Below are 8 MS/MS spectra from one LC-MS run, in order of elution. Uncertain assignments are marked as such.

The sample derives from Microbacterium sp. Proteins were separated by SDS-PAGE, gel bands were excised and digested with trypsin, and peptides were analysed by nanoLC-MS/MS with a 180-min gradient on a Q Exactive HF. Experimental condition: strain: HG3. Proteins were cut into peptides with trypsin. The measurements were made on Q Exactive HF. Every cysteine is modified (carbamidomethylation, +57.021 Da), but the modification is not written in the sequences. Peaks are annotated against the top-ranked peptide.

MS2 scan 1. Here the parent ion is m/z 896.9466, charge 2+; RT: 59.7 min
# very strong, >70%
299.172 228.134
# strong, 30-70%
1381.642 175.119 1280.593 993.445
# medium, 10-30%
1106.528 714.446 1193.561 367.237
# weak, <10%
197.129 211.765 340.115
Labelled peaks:
228.134 b2
299.172 b3
993.445 y9
1106.528 y10
1193.561 y11
1280.593 y12
1381.642 y13
Putative peptide: LNALTSSLSEATEQ[Deamidated]EAK - moderate

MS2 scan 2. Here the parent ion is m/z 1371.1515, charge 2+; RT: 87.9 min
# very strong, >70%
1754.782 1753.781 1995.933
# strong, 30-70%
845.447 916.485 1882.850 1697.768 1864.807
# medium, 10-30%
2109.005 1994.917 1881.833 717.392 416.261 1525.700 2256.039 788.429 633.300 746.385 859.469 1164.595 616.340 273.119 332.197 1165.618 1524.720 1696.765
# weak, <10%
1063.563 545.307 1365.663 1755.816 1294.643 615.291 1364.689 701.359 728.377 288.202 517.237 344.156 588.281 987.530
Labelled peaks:
273.119 internal SGQ
288.202 y2
332.197 internal AFL
344.156 internal ASGQ
416.261 y3
545.307 y4
615.291 b7-H2O
616.340 y5
633.300 b7
717.392 y6
728.377 b8-H2O
746.385 b8
788.429 y7
845.447 y8
859.469 b9
916.485 y9
987.530 b10
1063.563 y10
1164.595 y11
1364.689 y13
1524.720 y14
1696.765 y16
1697.768 y16 isotope
1753.781 y17
1754.782 y17 isotope
1864.807 y18-NH3
1881.833 y18
1882.850 y18 isotope
1994.917 y19
1995.933 y19 isotope
Putative peptide: AASGQAFLLQGGDCAETFAGATAEQIR selected as M+1 - moderate; or AASGQAFLLQ[Deamidated]GGDCAETFAGATAEQIR - very low

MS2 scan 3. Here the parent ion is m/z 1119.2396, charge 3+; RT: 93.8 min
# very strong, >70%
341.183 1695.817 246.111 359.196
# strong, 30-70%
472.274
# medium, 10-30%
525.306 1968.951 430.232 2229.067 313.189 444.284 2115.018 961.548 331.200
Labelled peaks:
246.111 b3
331.200 a4
341.183 b4-H2O
359.196 b4
444.284 a5
472.274 b5
525.306 b6-H2O
961.548 y8
1695.817 y14
2115.018 y18
Putative peptide: TGSLIAAATQGGVIFSNAPSEYEEPLRVYGEK selected as M+1 - low

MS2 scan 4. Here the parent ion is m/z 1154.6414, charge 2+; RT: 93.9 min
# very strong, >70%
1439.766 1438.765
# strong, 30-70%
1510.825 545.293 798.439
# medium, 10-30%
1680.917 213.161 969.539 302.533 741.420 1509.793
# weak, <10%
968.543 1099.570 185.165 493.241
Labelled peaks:
185.165 a2
213.161 b2
545.293 y5
741.420 y7
798.439 y8
968.543 y10
969.539 y10 isotope
1099.570 y11
1438.765 y14
1439.766 y14 isotope
1509.793 y15
Putative peptide: IVVGTSAGLAPEIMGLGPVPATEK selected as M+1 - high
Molecular formula: C103H175N25O32S; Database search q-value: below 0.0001; Stretches of unproven order: I1-V2, V3-L9, P11-I13, G15-L16, P18-V19, P20-K24

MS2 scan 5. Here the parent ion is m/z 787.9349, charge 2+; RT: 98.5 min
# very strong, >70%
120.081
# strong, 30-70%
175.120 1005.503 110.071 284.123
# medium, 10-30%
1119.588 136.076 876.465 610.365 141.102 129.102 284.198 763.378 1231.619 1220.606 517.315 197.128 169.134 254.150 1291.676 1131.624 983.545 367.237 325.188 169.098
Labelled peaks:
175.120 y1
284.198 b3
517.315 y5
763.378 y7
876.465 y8
1005.503 y9
Putative peptide: LGLATIELMDAASLR selected as M+1 - high
Molecular formula: C68H120N18O22S; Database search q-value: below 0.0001; Stretches of unproven order: L1-L3, A4-I6, M9-D10, A11-L14

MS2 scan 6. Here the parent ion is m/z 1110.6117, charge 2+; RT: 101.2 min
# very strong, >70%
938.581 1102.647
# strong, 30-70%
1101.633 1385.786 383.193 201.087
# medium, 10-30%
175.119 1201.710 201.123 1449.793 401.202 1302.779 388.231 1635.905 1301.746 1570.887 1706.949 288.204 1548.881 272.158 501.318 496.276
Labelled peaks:
175.119 y1
201.087 internal AE
201.123 b2
272.158 b3
383.193 b4-H2O
388.231 y3
401.202 b4
496.276 b5-H2O
501.318 y4
938.581 y8
1101.633 y9
1301.746 y11
1570.887 y14-CH4SO
Putative peptide: SIAELASVM[Oxidation]TVYPQVLINVR selected as M+1 - high
Molecular formula: C99H167N25O30S; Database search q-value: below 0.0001; From protein: Phosphoglucosamine mutase (glmM, A0ACD4B8E3); Stretches of unproven order: S1-I2, L5-M9, T10-V11, P13-L16, N18-V19

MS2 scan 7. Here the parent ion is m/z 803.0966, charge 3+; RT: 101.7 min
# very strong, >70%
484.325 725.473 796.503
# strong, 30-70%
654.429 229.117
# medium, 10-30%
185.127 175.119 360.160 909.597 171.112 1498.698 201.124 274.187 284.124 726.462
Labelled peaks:
171.112 internal VA
175.119 y1
185.127 internal IA
201.124 a2
229.117 b2
274.187 y2
360.160 b3
484.325 y4
654.429 y6
725.473 y7
796.503 y8
Putative peptide: IDMVAEFGVKEYDIAAAVPIVR selected as M+1 - high
Molecular formula: C110H176N26O32S; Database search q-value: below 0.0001; Stretches of unproven order: I1-D2, V4-I14, A17-V18, P19-I20

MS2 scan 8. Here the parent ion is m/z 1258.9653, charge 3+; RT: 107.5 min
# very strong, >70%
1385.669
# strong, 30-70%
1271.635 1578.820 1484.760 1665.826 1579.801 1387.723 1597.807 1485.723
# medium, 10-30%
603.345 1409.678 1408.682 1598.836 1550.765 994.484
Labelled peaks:
603.345 y5
1271.635 y11
1385.669 y12
1408.682 b12
1409.678 b12 isotope
1484.760 y13
1578.820 b14
1579.801 y14-H2O
1597.807 y14
1665.826 b15
Putative peptide: YAQTVDEFRQVAGISPADEVLVNGGYLYDSDLIR selected as M+1 - low